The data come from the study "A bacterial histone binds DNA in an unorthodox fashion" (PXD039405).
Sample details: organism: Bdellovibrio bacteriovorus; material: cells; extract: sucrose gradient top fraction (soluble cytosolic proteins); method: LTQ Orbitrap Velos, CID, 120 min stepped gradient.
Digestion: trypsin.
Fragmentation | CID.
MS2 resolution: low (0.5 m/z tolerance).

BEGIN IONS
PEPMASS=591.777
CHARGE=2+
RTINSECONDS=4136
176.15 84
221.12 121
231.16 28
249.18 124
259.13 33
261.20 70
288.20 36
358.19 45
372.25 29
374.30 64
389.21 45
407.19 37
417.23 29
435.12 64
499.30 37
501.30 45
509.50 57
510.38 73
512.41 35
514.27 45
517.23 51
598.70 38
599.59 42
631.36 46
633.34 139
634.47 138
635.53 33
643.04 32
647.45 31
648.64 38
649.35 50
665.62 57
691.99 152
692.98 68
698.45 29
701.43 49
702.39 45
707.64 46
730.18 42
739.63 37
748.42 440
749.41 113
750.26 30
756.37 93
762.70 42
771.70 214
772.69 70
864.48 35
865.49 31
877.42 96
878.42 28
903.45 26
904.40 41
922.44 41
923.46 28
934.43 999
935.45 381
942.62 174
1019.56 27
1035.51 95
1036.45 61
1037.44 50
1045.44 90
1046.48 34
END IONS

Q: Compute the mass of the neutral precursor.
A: 1181.539 Da, i.e. (m/z − 1.00728) × 2.

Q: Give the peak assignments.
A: 221.12 is a2, 231.16 is b2-H2O, 249.18 is b2, 261.20 is y2, 288.20 is b3-H2O, 374.30 is y3, 407.19 is a4, 417.23 is b4-H2O, 435.12 is b4, 517.23 is y4-NH3, 631.36 is b6-H2O, 633.34 is y5, 649.35 is b6, 748.42 is y6, 749.41 is y6 iso1, 877.42 is y7, 878.42 is y7 iso1, 904.40 is b8-H2O, 922.44 is b8, 923.46 is b8 iso1, 934.43 is y8, 935.45 is y8 iso1, 1035.51 is y9

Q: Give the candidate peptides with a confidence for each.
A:
1) FTGEDVC(cam)LNK (99%)

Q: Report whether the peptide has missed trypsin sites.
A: It has none.

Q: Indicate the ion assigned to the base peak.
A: The m/z 934.43 peak is y8, meaning the last 8 residues (GEDVCLNK), charge 1+.

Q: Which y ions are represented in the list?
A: y2, y3, y5, y6, y7, y8 and y9.

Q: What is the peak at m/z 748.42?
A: m/z 748.42 is due to y6, that is, the last 6 residues (DVCLNK), charge 1+.